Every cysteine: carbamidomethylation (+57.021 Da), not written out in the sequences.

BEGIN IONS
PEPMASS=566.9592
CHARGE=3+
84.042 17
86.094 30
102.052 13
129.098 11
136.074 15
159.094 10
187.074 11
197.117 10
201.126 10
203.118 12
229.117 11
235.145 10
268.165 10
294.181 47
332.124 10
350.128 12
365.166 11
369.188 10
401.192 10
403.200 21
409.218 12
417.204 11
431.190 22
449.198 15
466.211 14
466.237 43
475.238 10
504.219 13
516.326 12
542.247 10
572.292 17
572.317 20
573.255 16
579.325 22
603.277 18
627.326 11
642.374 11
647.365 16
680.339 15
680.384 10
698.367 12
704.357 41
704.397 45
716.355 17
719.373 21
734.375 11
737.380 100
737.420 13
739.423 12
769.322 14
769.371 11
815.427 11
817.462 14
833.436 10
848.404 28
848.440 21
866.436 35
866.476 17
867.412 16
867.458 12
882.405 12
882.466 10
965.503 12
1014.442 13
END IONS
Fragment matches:
294.18  y2 +FK
466.24  y4 +GD
579.33  y5 +I
737.38  y7 +GT
369.19  y7 2+
866.44  y8 +E
965.50  y9 +V
187.07  b2 +EG
350.13  b3 +Y
449.20  b4 +V
734.38  b7 +LTA
833.44  b8 +V
719.37  y7-H2O
848.40  y8-H2O
332.12  b3-H2O
431.19  b4-H2O
716.36  b7-H2O
815.43  b8-H2O
229.12  internal VE
86.09  imm. L/I
136.07  imm. Y
Best hit: EGYVLTAVEGTIGDFK
Reliability: 0.99
PTMs: none
Molecular formula: C77H119N17O26
Calculated mass: 1697.8512 Da
Precursor error: +2.7 ppm
Order taken from the database: E1-G2, L5-A7, G10-T11, G13-D14, F15-K16

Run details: Species sampled: Homo sapiens. The proteins were cleaved with trypsin. Acquired on TripleTOF 5600.